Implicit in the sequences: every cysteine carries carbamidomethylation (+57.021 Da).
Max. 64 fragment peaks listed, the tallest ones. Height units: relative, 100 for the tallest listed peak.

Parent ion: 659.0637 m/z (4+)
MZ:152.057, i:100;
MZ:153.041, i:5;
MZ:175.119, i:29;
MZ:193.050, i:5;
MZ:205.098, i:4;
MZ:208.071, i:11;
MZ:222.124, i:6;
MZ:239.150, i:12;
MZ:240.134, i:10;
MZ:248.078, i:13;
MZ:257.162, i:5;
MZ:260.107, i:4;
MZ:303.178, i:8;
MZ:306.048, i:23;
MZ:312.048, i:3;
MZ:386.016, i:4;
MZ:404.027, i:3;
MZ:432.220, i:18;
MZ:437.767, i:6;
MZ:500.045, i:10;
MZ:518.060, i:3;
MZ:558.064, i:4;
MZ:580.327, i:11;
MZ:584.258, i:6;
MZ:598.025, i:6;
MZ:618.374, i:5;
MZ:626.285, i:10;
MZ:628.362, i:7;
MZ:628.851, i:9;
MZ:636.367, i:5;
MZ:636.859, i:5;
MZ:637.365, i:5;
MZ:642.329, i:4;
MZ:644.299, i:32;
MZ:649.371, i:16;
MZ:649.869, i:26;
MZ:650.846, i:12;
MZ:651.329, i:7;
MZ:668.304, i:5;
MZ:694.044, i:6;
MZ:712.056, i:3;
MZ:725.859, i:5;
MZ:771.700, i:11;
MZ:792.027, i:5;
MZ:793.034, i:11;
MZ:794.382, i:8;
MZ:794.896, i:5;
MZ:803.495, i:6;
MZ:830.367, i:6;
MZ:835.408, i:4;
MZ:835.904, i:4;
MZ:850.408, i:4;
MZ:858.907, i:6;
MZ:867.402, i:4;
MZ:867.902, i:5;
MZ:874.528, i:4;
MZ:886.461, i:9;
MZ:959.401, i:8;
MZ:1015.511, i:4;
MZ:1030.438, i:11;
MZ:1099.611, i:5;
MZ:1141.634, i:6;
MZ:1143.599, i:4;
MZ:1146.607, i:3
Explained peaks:
644.30	y5
175.12	y1
432.22	y3
239.15	b2-18
1030.44	y9
793.03	y22(3+)
240.13	b2-17
626.29	y5-18
959.40	y8
584.26	y10(2+)
830.37	y7
257.16	b2
668.30	y12(2+)
Shortlist:
#1 KQPVM[Oxidation]RPSDATAPAHAEADPDQER, probability 90%
Modifications: oxidation on M5; Calculated mass: 2632.2300 Da; Precursor error: -1.6 ppm; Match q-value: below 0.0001; Protein: Cell division protein FtsZ (ftsZ, Q5LU54); Precursor neutral mass: 2632.226 Da; Order not fixed by the main ion series: K1-Q2, P3-A12, P13-A14, A18-D19, P20-D21, Q22-E23

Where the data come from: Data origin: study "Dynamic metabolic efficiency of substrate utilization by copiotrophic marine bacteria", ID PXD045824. Organisms in this study: Alteromonas macleodii and Ruegeria pomeroyi DSS-3. Sample conditions: strain: DSS-3; material: cells; medium: glucose + acetate. The digest was prepared with trypsin. Analysis was carried out on Orbitrap Fusion.